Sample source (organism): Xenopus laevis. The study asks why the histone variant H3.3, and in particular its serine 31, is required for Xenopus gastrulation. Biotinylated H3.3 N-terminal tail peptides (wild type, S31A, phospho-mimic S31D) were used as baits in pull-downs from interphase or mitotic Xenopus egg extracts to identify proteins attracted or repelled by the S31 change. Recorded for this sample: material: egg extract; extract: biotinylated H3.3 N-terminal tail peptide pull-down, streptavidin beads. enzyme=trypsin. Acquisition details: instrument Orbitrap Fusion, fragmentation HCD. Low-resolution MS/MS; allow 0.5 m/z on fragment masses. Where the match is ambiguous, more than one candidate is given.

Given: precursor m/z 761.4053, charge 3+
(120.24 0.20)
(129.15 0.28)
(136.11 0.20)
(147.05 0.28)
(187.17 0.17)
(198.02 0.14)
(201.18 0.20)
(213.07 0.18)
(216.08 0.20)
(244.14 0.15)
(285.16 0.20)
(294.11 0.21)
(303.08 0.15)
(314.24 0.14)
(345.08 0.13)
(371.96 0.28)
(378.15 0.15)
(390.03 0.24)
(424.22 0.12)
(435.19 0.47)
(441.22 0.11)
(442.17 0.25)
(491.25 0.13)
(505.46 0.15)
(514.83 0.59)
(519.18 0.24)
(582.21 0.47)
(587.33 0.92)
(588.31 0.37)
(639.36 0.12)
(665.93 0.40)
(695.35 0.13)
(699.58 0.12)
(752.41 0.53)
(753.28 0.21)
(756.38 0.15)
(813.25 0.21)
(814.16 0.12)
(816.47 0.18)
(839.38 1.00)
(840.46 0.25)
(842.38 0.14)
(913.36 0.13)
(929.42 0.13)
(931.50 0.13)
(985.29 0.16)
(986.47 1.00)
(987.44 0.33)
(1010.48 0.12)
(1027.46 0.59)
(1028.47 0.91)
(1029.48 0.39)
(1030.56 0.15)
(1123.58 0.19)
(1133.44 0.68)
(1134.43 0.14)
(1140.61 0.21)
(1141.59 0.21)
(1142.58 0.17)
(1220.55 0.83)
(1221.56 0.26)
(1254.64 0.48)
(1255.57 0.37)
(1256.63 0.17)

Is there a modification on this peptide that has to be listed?
None to report.

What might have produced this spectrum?
VSLERLDVDLNPDTQPPVFK (almost certain)

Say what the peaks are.
147.05 y1, 187.17 b2, 294.11 y2, 587.33 y5, 588.31 y5 13C, 699.58 y18^3+, 813.25 b7, 814.16 b7 13C, 816.47 y7, 839.38 b15-H2O^2+, 931.50 y8, 1010.48 b9-NH3 or y9-H2O, 1027.46 b9, 1028.47 y9, 1029.48 y9 13C, 1123.58 b10-NH3, 1140.61 b10, 1254.64 b11

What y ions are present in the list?
y1, y2, y5, y7, y8, y9 and y18.

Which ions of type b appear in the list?
b2, b7, b9, b10 and b11.

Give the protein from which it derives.
Transcription intermediary factor 1-beta isoform X1 (trim28.S, A0A1L8FGJ0), residues 479 to 498 (shared; other genes: 2).

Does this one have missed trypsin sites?
Yes; the enzyme missed 1, after R5.